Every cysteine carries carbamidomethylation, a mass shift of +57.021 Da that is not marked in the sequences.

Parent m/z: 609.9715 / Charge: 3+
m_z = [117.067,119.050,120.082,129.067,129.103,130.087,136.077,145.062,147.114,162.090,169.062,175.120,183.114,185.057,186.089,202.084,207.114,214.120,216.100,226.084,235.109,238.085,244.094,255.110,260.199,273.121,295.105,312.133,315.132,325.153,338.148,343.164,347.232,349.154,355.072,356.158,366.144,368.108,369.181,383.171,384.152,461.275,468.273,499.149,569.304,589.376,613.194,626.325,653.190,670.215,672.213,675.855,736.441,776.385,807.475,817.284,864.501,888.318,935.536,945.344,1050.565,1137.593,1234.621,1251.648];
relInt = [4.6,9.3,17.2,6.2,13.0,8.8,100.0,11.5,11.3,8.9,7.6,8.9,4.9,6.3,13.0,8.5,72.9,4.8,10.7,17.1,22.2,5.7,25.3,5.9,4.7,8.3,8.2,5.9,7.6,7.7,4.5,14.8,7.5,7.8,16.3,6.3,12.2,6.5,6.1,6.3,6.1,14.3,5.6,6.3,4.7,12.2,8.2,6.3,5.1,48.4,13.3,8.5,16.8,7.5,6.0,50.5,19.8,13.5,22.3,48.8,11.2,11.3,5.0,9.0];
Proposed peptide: YANEVNSDAGAFKNSLK - 99%
Elemental formula: C79H122N22O28
Precursor mass error: +7.0 ppm
Taxon: Homo sapiens
Neutral mass: 1826.893 Da
Residues the ladder does not order: Y1-A2
Annotated peaks: 136.077 [imm. Y]; 207.114 [a2]; 244.094 [internal-NE]; 935.536 [y9]; 235.109 [b2]; 864.501 [y8]; 120.082 [imm. F]; 226.084 [internal-NE-H2O]; 736.441 [y6]; 343.164 [internal-NEV]; 461.275 [y4]; 129.103 [y1-H2O]; 186.089 [internal-AN]; 589.376 [y5]; 1137.593 [y11]; 147.114 [y1]; 1050.565 [y10]; 216.100 [internal-NE-CO]; 1251.648 [y12]; 130.087 [y1-NH3]; 202.084 [internal-NS]; 675.855 [y13++]; 349.154 [b3]; 325.153 [internal-NEV-H2O]; 315.132 [internal-ANE]; 347.232 [y3]; 626.325 [y12++]; 129.067 [internal-AG]; 807.475 [y7]; 468.273 [y9++]; 1234.621 [y12-NH3]; 214.120 [internal-VN]; 569.304 [y11++]; 260.199 [y2]

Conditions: In terms of species, the sample is from Homo sapiens. Proteins were digested with trypsin. Ion dissociation was performed by HCD.